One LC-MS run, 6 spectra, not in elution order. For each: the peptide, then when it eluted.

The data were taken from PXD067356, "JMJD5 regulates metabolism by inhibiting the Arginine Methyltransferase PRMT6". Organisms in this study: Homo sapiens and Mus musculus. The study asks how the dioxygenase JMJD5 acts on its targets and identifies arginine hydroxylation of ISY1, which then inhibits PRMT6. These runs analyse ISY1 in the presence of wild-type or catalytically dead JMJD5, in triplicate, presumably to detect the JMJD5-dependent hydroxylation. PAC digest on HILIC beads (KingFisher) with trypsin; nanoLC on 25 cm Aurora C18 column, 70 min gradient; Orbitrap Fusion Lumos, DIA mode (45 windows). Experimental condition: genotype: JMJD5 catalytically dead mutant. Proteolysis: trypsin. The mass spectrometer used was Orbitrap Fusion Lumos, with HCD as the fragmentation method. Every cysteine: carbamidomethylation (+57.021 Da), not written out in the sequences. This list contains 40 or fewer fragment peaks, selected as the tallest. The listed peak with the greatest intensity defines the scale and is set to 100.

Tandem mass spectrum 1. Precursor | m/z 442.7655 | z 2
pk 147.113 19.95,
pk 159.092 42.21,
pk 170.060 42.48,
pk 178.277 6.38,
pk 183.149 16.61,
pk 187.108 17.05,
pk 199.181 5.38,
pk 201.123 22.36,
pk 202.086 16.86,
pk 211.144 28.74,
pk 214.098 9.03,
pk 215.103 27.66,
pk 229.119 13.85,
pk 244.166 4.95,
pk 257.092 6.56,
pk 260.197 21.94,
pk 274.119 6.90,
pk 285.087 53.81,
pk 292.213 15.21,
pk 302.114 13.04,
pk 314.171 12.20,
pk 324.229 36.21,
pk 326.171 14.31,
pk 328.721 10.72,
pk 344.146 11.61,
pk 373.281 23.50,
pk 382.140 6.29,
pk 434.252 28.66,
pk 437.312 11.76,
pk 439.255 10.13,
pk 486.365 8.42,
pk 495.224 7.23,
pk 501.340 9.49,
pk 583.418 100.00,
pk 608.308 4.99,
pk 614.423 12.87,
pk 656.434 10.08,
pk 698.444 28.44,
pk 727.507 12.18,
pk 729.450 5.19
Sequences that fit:
1. WDPIILK (confidence 99%)
Ions assigned:
y1	147.11
y2	260.20
y3	373.28
y4	486.37
y5	583.42
y5^2+	292.21
y6	698.44
b2	302.11
a2	274.12
parent-17^2+	434.25
int. PI-28	183.15
int. PI	211.14
int. PII	324.23
int. DPI	326.17
int. PIIL	437.31
int. DPII	439.26
immonium W	159.09
RT: 40.2 min

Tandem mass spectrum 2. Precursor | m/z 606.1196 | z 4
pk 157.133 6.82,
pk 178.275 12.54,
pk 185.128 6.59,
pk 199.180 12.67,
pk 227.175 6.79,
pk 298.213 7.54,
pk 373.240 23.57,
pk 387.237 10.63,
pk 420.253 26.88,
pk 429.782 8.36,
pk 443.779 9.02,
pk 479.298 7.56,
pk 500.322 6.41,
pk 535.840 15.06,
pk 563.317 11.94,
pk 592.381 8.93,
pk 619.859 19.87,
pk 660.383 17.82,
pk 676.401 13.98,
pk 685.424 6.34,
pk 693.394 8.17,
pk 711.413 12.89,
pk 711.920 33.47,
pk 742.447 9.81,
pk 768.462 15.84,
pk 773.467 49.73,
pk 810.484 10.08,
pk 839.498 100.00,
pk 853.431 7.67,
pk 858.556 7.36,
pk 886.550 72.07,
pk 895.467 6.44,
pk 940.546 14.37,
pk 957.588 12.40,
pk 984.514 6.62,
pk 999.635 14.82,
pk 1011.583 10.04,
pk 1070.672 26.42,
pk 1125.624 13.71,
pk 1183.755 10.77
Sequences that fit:
1. LLNRYLIIALLNATPGPDVVKK (confidence 99%)
Ions assigned:
y6	685.42
y7	742.45
y8	839.50
y8^2+	420.25
y9	940.55
y10	1011.58
y11	1125.62
y11^2+	563.32
y12^2+	619.86
y13^2+	676.40
y14^2+	711.92
y15^2+	768.46
b2	227.18
b5	660.38
b6	773.47
b6^2+	387.24
b7	886.55
b7^2+	443.78
b8	999.64
b8^2+	500.32
b9	1070.67
b9^2+	535.84
b10	1183.76
b10^2+	592.38
a2	199.18
a7	858.56
int. IA-28	157.13
int. IA	185.13
int. IIA	298.21
RT: 51.9 min

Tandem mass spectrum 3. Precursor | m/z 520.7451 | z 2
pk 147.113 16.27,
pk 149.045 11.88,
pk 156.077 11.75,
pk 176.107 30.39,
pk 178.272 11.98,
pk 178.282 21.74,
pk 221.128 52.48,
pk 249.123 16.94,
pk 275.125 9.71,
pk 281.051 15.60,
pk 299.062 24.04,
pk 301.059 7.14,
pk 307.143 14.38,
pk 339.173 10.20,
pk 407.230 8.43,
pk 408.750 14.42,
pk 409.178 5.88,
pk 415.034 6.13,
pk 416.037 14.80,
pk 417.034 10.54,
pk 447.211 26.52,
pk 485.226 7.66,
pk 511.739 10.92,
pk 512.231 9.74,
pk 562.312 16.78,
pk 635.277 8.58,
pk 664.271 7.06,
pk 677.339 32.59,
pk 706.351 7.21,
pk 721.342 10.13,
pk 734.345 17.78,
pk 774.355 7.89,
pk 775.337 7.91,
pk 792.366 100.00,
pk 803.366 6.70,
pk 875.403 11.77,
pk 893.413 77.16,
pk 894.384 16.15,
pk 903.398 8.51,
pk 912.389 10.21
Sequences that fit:
1. FTDDRVCK (confidence 99%)
Ions assigned:
y1	147.11
y2	307.14
y4	562.31
y5	677.34
y5^2+	339.17
y6	792.37
y7	893.41
y7^2+	447.21
b2	249.12
b5	635.28
b6	734.35
b7	894.38
y6-18	774.36
y6-17	775.34
y7-18	875.40
a2	221.13
a6	706.35
parent-18^2+	511.74
parent-17^2+	512.23
RT: 14.8 min

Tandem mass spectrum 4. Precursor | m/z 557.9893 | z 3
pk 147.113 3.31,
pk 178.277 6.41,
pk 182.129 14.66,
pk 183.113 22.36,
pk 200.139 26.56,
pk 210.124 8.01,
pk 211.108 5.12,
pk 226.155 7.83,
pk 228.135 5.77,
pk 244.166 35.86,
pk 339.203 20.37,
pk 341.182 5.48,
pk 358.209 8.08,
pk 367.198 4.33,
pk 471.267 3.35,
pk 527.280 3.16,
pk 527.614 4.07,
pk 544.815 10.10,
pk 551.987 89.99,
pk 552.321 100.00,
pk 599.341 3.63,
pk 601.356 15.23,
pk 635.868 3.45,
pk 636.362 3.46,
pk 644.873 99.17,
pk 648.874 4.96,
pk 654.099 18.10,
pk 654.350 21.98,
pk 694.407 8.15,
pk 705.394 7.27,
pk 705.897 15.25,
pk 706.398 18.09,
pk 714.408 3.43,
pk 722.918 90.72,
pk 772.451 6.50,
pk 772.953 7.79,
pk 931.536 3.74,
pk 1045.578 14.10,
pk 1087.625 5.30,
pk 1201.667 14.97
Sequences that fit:
1. QVGVSLNRIFTVNPK (confidence 99%)
Ions assigned:
y1	147.11
y2	244.17
y3	358.21
y6	705.39
y9^2+	544.82
y10^2+	601.36
y11^2+	644.87
y12^2+	694.41
y13^2+	722.92
y14^2+	772.45
b2	228.14
y2-18	226.16
y3-17	341.18
y11-18^2+	635.87
y11-17^2+	636.36
y13-17^2+	714.41
b2-18	210.12
b2-17	211.11
b4-17	367.20
b11-18^2+	599.34
b12-18^2+	648.87
b13-18^2+	705.90
a2	200.14
parent-18^3+	551.99
int. SLNR	471.27
parent-18^3+ isotope	552.32
b13-18^2+ isotope	706.40
y14^2+ isotope	772.95
RT: 39.9 min

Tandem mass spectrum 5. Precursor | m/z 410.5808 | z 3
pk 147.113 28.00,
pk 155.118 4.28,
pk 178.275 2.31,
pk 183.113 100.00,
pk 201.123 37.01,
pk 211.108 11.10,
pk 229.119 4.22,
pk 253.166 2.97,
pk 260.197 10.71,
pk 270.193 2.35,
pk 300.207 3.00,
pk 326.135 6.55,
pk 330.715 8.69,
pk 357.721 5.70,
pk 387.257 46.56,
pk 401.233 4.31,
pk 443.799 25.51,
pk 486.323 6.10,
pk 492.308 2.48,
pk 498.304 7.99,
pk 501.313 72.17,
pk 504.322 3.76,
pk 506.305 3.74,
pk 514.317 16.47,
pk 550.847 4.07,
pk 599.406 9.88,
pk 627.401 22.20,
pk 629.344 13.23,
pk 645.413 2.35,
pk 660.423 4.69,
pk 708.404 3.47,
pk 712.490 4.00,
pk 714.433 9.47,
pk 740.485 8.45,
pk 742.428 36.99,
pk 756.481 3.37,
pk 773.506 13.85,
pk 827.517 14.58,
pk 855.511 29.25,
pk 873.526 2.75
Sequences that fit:
1. EVDILRMLIK (confidence 99%)
Ions assigned:
y1	147.11
y2	260.20
y4	504.32
y5	660.42
y5^2+	330.72
y6	773.51
y6^2+	387.26
y7^2+	443.80
y8^2+	501.31
y9^2+	550.85
b2	229.12
y6-17	756.48
y8-18^2+	492.31
b2-18	211.11
b3-18	326.14
b6-18	708.40
a2	201.12
int. LR	270.19
int. LRM	401.23
int. DILR	498.30
int. ILRM	514.32
RT: 49.7 min

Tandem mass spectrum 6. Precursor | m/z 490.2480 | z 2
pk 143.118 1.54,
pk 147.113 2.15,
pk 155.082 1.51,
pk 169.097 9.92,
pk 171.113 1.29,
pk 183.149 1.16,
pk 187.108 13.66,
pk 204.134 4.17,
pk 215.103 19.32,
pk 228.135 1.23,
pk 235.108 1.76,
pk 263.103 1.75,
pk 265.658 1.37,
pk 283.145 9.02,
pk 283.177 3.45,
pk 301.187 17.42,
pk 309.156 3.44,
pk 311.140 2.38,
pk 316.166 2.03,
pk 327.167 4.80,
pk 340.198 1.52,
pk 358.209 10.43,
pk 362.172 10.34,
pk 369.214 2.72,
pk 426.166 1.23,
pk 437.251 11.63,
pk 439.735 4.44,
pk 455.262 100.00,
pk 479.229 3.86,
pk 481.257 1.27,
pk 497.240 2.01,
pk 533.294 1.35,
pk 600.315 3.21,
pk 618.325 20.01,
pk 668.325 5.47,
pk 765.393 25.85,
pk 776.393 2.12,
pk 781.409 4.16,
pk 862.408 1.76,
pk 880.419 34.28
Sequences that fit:
1. VDFYPGPGK (confidence 99%)
Ions assigned:
y1	147.11
y2	204.13
y3	301.19
y4	358.21
y5	455.26
y5^2+	228.14
y6	618.33
y7	765.39
y8	880.42
b2	215.10
b3	362.17
y3-18	283.18
y4-18	340.20
y8-18	862.41
a2	187.11
int. PG	155.08
int. DF-28	235.11
int. DF	263.10
int. FY-28	283.15
int. PGPG	309.16
int. FY	311.14
int. DFY	426.17
RT: 29.4 min